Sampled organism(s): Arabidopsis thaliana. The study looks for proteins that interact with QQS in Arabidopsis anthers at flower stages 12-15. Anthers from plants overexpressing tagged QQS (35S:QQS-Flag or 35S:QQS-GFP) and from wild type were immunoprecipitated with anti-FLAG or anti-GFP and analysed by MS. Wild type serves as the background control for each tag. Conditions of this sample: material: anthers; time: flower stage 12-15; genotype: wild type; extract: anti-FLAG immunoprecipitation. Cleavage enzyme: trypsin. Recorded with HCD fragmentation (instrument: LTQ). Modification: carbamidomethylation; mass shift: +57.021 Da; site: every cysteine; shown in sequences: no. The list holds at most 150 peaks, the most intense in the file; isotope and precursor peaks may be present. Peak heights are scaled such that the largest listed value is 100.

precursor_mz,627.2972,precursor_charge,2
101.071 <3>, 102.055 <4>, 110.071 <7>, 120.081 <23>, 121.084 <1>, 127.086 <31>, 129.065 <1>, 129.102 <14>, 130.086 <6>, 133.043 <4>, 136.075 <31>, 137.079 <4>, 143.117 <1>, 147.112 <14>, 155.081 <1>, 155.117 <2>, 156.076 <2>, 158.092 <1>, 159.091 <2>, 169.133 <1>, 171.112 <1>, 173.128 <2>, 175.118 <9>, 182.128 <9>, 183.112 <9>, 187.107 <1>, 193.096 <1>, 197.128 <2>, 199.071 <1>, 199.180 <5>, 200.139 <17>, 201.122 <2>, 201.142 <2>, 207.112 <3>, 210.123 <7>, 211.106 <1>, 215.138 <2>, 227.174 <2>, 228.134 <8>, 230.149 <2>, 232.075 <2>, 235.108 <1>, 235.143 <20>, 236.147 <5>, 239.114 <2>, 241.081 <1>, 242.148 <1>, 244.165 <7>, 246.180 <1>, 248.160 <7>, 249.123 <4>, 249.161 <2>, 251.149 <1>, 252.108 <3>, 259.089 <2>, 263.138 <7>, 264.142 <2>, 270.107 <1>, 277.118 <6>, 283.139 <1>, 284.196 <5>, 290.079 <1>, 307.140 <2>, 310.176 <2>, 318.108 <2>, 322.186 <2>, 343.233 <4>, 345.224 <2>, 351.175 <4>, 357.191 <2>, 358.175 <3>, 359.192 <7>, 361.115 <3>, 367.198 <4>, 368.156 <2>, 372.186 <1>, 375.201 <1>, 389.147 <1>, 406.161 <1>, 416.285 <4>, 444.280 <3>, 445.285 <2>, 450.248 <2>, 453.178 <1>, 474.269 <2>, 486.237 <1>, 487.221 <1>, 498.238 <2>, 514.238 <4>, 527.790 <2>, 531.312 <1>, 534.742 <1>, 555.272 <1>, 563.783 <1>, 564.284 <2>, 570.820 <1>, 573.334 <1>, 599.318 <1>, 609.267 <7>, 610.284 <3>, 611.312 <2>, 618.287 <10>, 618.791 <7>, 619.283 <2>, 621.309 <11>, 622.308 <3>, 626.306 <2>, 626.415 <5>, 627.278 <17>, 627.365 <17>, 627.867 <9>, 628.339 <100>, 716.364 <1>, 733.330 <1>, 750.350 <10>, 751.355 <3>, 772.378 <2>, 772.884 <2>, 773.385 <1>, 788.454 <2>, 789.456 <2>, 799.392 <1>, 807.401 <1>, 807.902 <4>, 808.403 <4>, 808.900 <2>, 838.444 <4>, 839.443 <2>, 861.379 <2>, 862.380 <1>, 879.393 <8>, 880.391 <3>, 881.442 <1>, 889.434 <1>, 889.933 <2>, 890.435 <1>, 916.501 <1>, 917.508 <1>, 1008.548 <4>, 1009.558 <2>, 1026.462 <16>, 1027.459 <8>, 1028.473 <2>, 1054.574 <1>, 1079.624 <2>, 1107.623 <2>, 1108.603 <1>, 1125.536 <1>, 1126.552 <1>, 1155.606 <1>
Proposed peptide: QVFEEGNQFR (confidence 0.99)
Monoisotopic mass: 1252.5836 Da
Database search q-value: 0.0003
Peptide ends: one end was not made by the enzyme
Residues the ladder does not order: none
Marked peaks: 101.071 is a1; 102.055 is E immonium; 120.081 is F immonium; 121.084 is F immonium 13C; 158.092 is y1-17; 175.118 is y1; 200.139 is a2; 201.142 is a2 13C; 210.123 is b2-18; 211.106 is b2-17; 228.134 is b2; 322.186 is y2; 357.191 is b3-18; 358.175 is b3-17; 375.201 is b3; 406.161 is internal FEE; 450.248 is y3; 486.237 is b4-18; 487.221 is b4-17; 564.284 is y4; 618.287 is precursor-18^2+; 618.791 is precursor-18^2+ 13C; 621.309 is y5; 622.308 is y5 13C; 733.330 is y6-17; 750.350 is y6; 751.355 is y6 13C; 861.379 is y7-18; 862.380 is y7-18 13C; 879.393 is y7; 880.391 is y7 13C; 1026.462 is y8; 1027.459 is y8 13C; 1125.536 is y9